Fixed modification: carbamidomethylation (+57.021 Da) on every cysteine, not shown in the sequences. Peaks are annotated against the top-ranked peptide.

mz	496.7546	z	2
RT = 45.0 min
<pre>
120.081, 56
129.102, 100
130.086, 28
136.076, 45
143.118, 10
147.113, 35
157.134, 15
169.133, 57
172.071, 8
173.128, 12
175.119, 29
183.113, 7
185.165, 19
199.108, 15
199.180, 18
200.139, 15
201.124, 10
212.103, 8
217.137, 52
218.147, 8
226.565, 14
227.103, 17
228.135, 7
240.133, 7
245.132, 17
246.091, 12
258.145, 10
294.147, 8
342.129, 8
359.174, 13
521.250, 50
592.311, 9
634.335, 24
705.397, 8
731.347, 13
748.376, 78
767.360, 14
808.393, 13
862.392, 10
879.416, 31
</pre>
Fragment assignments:
y1+ +R	175.119
y5+	521.250
y6+ +L	634.335
y7+ +N	748.376
y8+ +M	879.416
b2+ +IM	245.132
b3+ +N	359.174
y7-NH3+	731.347
y8-NH3+	862.392
a2+	217.137
int. LGG	228.135
Rank 1: IMNLGGTMR
Match probability: 99%
Mods: none | Elemental formula: C40H73N13O12S2 | Error: +0.3 ppm | Observed mass: 991.495 Da

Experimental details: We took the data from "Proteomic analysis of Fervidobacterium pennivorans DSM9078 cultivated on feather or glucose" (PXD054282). The sample was prepared from Fervidobacterium pennivorans DSM 9078. Cleaved with trypsin. The instrument used was Orbitrap Exploris 480.